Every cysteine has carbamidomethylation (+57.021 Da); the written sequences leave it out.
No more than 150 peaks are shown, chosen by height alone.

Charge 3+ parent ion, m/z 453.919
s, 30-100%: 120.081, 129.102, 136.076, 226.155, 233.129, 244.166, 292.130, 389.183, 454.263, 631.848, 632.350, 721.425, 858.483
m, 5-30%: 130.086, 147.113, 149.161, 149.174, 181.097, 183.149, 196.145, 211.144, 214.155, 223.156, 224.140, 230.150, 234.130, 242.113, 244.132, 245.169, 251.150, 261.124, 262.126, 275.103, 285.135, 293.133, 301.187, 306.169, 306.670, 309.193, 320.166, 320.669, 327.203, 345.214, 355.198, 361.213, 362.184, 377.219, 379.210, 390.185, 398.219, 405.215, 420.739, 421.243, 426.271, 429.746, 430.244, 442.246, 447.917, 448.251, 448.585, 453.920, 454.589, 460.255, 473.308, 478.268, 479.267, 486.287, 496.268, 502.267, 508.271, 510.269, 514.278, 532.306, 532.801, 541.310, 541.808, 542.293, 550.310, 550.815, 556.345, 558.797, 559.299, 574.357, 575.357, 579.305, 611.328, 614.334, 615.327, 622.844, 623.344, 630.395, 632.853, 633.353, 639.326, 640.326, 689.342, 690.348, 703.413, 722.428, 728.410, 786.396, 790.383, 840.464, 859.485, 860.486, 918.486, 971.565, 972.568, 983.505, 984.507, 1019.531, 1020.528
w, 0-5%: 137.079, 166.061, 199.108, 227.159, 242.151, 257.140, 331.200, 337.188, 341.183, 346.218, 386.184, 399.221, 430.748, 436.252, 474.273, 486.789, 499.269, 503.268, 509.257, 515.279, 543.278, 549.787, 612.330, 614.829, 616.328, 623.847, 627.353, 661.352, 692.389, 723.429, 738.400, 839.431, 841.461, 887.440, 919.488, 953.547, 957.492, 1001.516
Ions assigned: 244.166 = y2, 233.129 = a2, 292.130 = YQ internal, 389.183 = b3, 129.102 = y1-H2O, 631.848 = y10(2+), 632.350 = y10(2+) 13C, 721.425 = y6, 136.076 = imm. Y, 226.155 = y2-H2O, 858.483 = y7, 120.081 = imm. F, 574.357 = y5, 453.920 = precursor(3+), 320.166 = b5(2+), 261.124 = b2, 327.203 = y3-H2O, 541.808 = y9-NH3(2+), 429.746 = y7(2+), 147.113 = y1, 345.214 = y3, 478.268 = FTKT internal, 181.097 = TP-H2O internal, 859.485 = y7 13C, 502.267 = b4, 722.428 = y6 13C, 623.344 = y10-H2O(2+) 13C, 971.565 = y8, 622.844 = y10-H2O(2+), 639.326 = b5, 514.278 = HFTK internal, 541.310 = y9-H2O(2+), 632.853 = y10(2+) 13C2, 390.185 = b3 13C, 251.150 = IH internal, 285.135 = HF internal, 245.169 = y2 13C, 448.251 = precursor-H2O(3+) 13C, 214.155 = QI-CO internal, 447.917 = precursor-H2O(3+), 234.130 = a2 13C, 486.287 = y8(2+), 405.215 = YQI internal, 972.568 = y8 13C, 575.357 = y5 13C, 293.133 = YQ internal 13C, 230.150 = TK internal, 703.413 = y6-H2O, 558.797 = b9(2+), 420.739 = y7-H2O(2+), 430.244 = y7(2+) 13C, 611.328 = a5, 479.267 = FTKT internal 13C, 377.219 = FTK internal, 559.299 = b9(2+) 13C, 448.585 = precursor-H2O(3+) 13C2, 130.086 = y1-NH3, 361.213 = y6(2+), 379.210 = QIH internal, 473.308 = y4, 556.345 = y5-H2O, 398.219 = IHF internal, 508.271 = b8(2+), 421.243 = y7-H2O(2+) 13C, 320.669 = b5(2+) 13C, 633.353 = y10(2+) 13C3, 640.326 = b5 13C, 860.486 = y7 13C2, 786.396 = b6, 262.126 = b2 13C, 223.156 = IH-CO internal, 199.108 = TP internal, 474.273 = a4, 503.268 = b4 13C, 623.847 = y10-H2O(2+) 13C2, 257.140 = HF-CO internal, 887.440 = b7, 227.159 = y2-H2O 13C, 515.279 = HFTK internal 13C, 430.748 = y7(2+) 13C2, 346.218 = y3 13C, 499.269 = b8-H2O(2+), 486.789 = y8(2+) 13C, 242.151 = QI internal, 549.787 = b9-H2O(2+), 137.079 = imm. Y 13C, 723.429 = y6 13C2, 331.200 = TKT internal, 612.330 = a5 13C, 399.221 = IHF internal 13C, 386.184 = HFT internal
Top candidate: PYQIHFTKTPK
Certainty: 0.99
Chemical formula: C65H98N16O16; Calculated monoisotopic mass: 1358.7347 Da; Matched intensity: 75%; Cleavages seen: 10 of 10; Measured neutral mass: 1358.735 Da; Cleavage: one end was not made by the enzyme

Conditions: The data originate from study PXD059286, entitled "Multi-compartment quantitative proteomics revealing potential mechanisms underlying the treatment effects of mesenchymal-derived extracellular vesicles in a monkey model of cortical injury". Source species: Macaca mulatta. Sample conditions: material: depleted plasma; health: cortical injury of primary motor cortex; time: 14 days after injury (before second infusion). Digest: trypsin. The instrument in this experiment was Orbitrap Fusion Lumos; ions were fragmented by HCD.